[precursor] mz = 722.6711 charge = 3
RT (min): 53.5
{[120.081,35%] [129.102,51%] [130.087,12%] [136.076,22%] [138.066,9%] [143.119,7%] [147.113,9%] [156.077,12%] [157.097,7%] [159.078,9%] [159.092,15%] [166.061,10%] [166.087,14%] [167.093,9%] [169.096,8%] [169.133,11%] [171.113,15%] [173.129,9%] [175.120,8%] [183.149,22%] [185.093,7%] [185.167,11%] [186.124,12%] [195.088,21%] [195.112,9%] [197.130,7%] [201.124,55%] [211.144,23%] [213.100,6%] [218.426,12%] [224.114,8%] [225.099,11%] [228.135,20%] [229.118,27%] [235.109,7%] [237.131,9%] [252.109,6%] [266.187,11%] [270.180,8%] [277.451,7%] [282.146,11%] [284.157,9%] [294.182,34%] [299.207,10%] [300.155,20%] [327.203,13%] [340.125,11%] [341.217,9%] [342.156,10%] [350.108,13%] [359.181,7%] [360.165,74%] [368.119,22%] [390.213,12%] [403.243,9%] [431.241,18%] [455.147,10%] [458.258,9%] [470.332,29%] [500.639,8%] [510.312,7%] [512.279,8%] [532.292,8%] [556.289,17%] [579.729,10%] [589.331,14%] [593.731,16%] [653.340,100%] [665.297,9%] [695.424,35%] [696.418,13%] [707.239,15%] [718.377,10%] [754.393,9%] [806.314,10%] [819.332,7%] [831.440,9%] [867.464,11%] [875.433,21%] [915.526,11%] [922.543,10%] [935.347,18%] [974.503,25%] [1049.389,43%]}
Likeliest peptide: DDHSHDVENHIITPPVHGF [0.99]
PTMs: none; Calculated mass: 2164.9926 Da; Precursor mass error: -0.5 ppm; Explained intensity: 36%; Bond coverage: 13 of 18; Neutral mass: 2164.991 Da; Residues whose order the peaks leave open: D1-H3, H5-D6, P15-V16, H17-G18
What each peak is: 166.087 (y1+), 360.165 (y3+), 556.289 (y5+), 653.340 (y6+), 754.393 (y7+), 867.464 (y8+), 368.119 (b3+), 455.147 (b4+), 707.239 (b6+), 806.314 (b7+), 935.347 (b8+), 1049.389 (b9+), 593.731 (b10++), 342.156 (y3-H2O+), 350.108 (b3-H2O+), 340.125 (a3+), 294.182 (internal-PPV), 431.241 (internal-PPVH), 120.081 (imm. F)

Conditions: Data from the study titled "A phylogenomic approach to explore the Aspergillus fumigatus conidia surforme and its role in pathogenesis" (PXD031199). Sample conditions: material: conidial surface peptides (trypsin shaving); medium: potato dextrose agar. The enzyme used for digestion was trypsin. Instrument of acquisition: Q Exactive HF.